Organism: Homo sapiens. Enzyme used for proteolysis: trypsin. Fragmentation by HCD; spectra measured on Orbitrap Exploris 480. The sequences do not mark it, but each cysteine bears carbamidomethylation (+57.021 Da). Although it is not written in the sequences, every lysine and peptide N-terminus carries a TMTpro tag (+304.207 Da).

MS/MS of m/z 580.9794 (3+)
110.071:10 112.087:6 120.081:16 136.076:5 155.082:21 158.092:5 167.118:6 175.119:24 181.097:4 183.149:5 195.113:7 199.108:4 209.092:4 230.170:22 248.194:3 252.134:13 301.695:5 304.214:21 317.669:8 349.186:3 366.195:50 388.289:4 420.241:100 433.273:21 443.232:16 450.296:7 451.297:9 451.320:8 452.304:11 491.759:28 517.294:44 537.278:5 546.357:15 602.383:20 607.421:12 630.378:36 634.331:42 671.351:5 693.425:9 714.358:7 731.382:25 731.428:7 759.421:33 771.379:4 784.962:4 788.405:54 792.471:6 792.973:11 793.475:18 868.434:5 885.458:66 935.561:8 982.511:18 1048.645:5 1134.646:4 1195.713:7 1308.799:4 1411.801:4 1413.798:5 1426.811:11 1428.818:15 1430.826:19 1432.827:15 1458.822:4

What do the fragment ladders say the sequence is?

Precursor m/z = 580.9794, charge = 3+, neutral mass = 1739.916 Da.

In the y series, reading runs from the C-terminus and begins at water plus a proton (19.018):
y1 175.119: +156.101 = R
y 537.278: +362.159 = an unassigned stretch
y 634.331: +97.053 = P
y 731.382: +97.051 = P
y 788.405: +57.023 = G
y 885.458: +97.053 = P
y 982.511: +97.053 = P
MH+ - last y ion: 758.41 = an unassigned stretch

The b ions, taken from the N-terminus, build up from a proton (1.007):
b1 420.241: +419.234 = D with the terminal +304.21
b2 517.294: +97.053 = P
b3 630.378: +113.084 = L/I
b4 759.421: +129.043 = E

So far the sequence reads DPLEPPGPP[362.159]R, with masses in place of the unread parts. Any L could be I.

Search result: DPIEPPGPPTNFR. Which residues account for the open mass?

- TNF: calculated 362.159, observed 362.159
Whole peptide: calculated 1739.917 Da, measured 1739.916.

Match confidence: 99%
Peak annotations: 420.241 is b1+, 885.458 is y8+, 788.405 is y7+, 366.195 is y6++, 517.294 is b2+, 634.331 is y5+, 630.378 is b3+, 759.421 is b4+, 491.759 is y9++, 731.382 is y6+, 175.119 is y1+, 155.082 is int. PG, 602.383 is a3+, 982.511 is y9+, 120.081 is immonium F, 443.232 is y8++, 252.134 is int. PPG, 317.669 is y5++, 731.428 is a4+, 195.113 is int. PP, 714.358 is y6-NH3+, 167.118 is int. PP-CO, 112.087 is immonium R-NH3, 868.434 is y8-NH3+, 537.278 is y4+, 158.092 is y1-NH3+, 181.097 is int. PT-H2O, 771.379 is y7-NH3+, 199.108 is int. PT, 349.186 is int. PPGP
Likely interfering peptide: QIFLGGVDKR, 3+, precursor 581.03. Ions: 546.357 is b2+, 607.421 is y2+, 693.425 is b3+, 935.561 is y6+, 1048.645 is y7+, 1134.646 is b8+, 1195.713 is y8+, 1308.799 is y9+